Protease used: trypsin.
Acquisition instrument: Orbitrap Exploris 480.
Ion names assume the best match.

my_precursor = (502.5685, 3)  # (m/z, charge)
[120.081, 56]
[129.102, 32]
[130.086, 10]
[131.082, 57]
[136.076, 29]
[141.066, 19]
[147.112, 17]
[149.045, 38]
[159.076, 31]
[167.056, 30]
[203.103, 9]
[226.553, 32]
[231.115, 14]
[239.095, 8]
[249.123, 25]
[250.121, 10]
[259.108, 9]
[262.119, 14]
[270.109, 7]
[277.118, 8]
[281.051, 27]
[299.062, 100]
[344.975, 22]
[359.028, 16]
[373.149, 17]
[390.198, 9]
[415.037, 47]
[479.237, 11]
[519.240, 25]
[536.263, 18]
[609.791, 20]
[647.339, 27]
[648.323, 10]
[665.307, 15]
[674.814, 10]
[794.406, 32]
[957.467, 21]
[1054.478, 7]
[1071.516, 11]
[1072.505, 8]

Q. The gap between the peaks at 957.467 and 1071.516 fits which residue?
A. The gap comes to 114.049. The residue that fits is asparagine (N), residue mass 114.043.

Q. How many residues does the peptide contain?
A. 12 residues.

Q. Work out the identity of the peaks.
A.
ion	m/z
imm(F)	120.08
y(1)-H2O	129.10
y(1)-NH3	130.09
a(2)	131.08
imm(Y)	136.08
b(2)-H2O	141.07
y(1)	147.11
b(2)	159.08
int. EF-CO	249.12
int. EF-H2O	259.11
int. FN	262.12
b(3)-H2O	270.11
int. EF	277.12
y(3)	390.20
y(7)++	479.24
y(4)	519.24
y(8)++	536.26
y(9)++	609.79
y(5)	647.34
y(10)-H2O++	665.31
y(6)	794.41
y(7)	957.47
y(8)-NH3	1054.48
y(8)	1071.52

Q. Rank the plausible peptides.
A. GTEFNYFKENEK
Confidence in the match: near certain

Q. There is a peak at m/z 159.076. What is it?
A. The ion observed at m/z 159.076 is b(2). It represents the first 2 residues (GT), charge 1+.